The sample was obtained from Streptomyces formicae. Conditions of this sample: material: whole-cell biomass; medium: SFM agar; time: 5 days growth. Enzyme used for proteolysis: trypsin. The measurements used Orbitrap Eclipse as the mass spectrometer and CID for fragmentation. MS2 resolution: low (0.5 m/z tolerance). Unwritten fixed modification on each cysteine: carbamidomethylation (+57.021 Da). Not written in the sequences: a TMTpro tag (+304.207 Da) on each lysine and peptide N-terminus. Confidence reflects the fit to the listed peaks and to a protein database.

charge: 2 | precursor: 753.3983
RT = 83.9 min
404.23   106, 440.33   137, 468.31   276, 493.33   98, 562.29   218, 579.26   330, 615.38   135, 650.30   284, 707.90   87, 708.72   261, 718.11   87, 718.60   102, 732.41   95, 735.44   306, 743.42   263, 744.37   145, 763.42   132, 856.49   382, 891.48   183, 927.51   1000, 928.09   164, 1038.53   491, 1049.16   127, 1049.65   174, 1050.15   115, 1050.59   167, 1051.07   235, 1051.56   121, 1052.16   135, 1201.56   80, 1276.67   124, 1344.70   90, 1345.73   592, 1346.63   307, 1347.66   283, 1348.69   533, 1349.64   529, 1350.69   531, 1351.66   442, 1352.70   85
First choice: YFQIAPCFR 99%
Calculated mass: 1504.7821 Da
Mass error: -0.1 ppm
Share of listed intensity explained: 38%
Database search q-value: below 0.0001
Source protein: Aspartate--tRNA ligase (aspS, A0ABY3WCB5)
Protein positions: 213-221
Peak labels: 927.51: b5 | 1038.53: y8 | 856.49: b4 | 579.26: y4 | 650.30: y5 | 468.31: b1 | 743.42: b3 | 562.29: y4-NH3 | 891.48: y7 | 440.33: a1 | 615.38: b2 | 763.42: y6